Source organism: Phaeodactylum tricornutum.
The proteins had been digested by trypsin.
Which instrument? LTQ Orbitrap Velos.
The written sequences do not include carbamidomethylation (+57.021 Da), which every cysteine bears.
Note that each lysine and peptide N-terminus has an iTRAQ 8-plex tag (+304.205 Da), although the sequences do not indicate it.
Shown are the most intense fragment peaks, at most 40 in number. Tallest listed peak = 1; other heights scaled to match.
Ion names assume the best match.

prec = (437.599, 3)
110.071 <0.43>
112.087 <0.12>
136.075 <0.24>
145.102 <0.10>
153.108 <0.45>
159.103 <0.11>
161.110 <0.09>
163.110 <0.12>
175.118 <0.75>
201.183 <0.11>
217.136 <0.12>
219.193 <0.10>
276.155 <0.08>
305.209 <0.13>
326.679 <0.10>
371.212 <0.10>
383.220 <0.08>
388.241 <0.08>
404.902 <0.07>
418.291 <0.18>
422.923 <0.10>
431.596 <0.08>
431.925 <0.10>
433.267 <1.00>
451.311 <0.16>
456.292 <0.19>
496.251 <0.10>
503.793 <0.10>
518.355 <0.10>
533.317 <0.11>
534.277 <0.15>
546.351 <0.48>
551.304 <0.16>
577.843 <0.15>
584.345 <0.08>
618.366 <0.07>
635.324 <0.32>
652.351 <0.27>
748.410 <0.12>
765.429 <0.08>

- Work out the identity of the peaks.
  112.09 [imm(R-NH3)], 136.08 [imm(Y)], 175.12 [y_1], 276.16 [y_4^2], 305.21 [intact tag], 326.68 [y_5^2], 371.21 [y_3-NH3], 383.22 [y_6^2], 388.24 [y_3], 431.60 [parent-H2O^3], 431.93 [parent-NH3^3], 433.27 [b_1], 518.36 [a_2], 534.28 [y_4-NH3], 546.35 [b_2], 551.30 [y_4], 635.32 [y_5-NH3], 652.35 [y_5], 748.41 [y_6-NH3], 765.43 [y_6]

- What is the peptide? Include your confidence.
  QLLTYGRR
ID confidence: very strong, 99%

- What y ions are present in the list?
  y1, y3, y4, y5 and y6.

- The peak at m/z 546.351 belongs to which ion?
  m/z 546.351: b_2, the first 2 residues (QL), charge 1+.

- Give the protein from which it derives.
  mitochondrial processing peptidase (PHATRDRAFT_20787, B7G150), residues 409 to 416.

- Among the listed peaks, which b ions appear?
  b1 and b2.